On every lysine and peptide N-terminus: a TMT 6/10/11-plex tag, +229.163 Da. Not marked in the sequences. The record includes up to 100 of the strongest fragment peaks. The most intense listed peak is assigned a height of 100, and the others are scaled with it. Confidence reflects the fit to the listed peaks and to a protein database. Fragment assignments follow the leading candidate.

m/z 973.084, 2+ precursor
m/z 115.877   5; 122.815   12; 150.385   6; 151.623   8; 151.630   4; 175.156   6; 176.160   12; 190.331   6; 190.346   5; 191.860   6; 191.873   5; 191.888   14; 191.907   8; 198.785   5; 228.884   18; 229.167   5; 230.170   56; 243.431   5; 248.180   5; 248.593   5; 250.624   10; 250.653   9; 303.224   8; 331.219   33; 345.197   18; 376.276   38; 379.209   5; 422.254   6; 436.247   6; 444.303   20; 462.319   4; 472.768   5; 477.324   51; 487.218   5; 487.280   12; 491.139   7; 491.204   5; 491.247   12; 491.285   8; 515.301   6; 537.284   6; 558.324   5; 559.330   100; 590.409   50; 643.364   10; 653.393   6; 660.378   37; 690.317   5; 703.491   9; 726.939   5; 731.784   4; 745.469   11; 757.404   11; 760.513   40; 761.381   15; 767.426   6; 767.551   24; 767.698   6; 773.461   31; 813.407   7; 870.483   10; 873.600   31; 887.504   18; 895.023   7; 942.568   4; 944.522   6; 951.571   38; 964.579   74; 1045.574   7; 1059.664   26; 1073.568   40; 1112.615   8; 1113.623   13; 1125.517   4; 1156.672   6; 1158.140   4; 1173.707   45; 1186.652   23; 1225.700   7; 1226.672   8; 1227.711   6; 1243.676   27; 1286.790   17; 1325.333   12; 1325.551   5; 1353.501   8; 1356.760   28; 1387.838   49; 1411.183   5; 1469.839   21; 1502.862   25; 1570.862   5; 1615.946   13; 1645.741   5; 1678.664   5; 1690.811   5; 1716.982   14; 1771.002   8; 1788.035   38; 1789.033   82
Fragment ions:
y(1): 376.276
y(2): 477.324
y(3): 590.409
y(4): 703.491
y(5): 760.513
y(6): 873.600
y(8): 1059.664
y(9): 1173.707
y(10): 1286.790
y(11): 1387.838
b(1): 331.219
b(2): 444.303
y(9)-NH3: 1156.672
a(1): 303.224
parent-NH3++: 964.579
tag ion: 230.170
ID: TLNTINGELGILTK
Confidence: high, 90%
Also possible: none in contention
Molecular formula: C81[13C]8H155N19[15N]2O26
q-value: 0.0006
Protein: DUF948 domain-containing protein (HWN39_02545, A0A7Y7QE34)
Residues: 46-59
Neutral mass: 1944.153 Da
Order not shown by the fragments: G7-E8

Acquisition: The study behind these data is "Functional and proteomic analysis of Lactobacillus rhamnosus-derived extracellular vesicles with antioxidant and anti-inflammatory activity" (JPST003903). The sample was sourced from Lacticaseibacillus rhamnosus. Recorded for this sample: strain: BS-Pro-8 (KCTC 15876BP); material: bacterial vesicles (extracellular vesicles and cell-derived vesicles, pooled); method: TMT 6-plex, nano-LC C18, Orbitrap Exploris 480; tmt channels: extracellular vesicles and cell-derived vesicles. Proteins were digested with trypsin. For these spectra the fragmentation method was HCD.